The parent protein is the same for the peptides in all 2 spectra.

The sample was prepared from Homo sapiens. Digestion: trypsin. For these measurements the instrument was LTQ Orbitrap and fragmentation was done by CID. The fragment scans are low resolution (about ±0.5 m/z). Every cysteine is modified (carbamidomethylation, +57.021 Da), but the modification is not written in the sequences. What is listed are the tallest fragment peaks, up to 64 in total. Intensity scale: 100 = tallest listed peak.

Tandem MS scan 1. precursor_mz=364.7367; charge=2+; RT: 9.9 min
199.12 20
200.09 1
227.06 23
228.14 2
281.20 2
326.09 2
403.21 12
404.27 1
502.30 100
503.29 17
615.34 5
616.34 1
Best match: ILVGQAK (98%)
Peaks accounted for:
199.12 20 a2
200.09 1 unassigned
227.06 23 b2
228.14 2 unassigned
281.20 2 unassigned
326.09 2 unassigned
403.21 12 y4
404.27 1 y4 13C
502.30 100 y5
503.29 17 y5 13C
615.34 5 y6
616.34 1 y6 13C

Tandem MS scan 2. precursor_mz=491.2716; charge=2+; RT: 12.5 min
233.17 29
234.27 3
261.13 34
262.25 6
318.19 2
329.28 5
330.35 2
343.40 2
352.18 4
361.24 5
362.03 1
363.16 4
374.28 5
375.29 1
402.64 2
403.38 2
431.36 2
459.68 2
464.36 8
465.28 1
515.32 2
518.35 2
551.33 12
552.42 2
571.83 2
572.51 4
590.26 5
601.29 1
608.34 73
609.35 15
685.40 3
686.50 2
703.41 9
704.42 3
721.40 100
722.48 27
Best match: FLIGSTTSR (99%)
Peaks accounted for:
233.17 29 a2
234.27 3 unassigned
261.13 34 b2
262.25 6 unassigned
318.19 2 unassigned
329.28 5 unassigned
330.35 2 unassigned
343.40 2 unassigned
352.18 4 unassigned
361.24 5 y7++
362.03 1 unassigned
363.16 4 y3
374.28 5 b3
375.29 1 b3 13C
402.64 2 unassigned
403.38 2 a4
431.36 2 unassigned
459.68 2 unassigned
464.36 8 y4
465.28 1 y4 13C
515.32 2 unassigned
518.35 2 unassigned
551.33 12 y5
552.42 2 y5 13C
571.83 2 unassigned
572.51 4 unassigned
590.26 5 y6-H2O
601.29 1 unassigned
608.34 73 y6
609.35 15 y6 13C
685.40 3 unassigned
686.50 2 unassigned
703.41 9 y7-H2O
704.42 3 unassigned
721.40 100 y7
722.48 27 y7 13C

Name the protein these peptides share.
C4b-binding protein alpha chain (C4BPA, P04003).

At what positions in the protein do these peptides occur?
FLIGSTTSR (145-153), ILVGQAK (459-465).

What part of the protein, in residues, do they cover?
The peptides cover 16 of the 597 residues, i.e. 3%.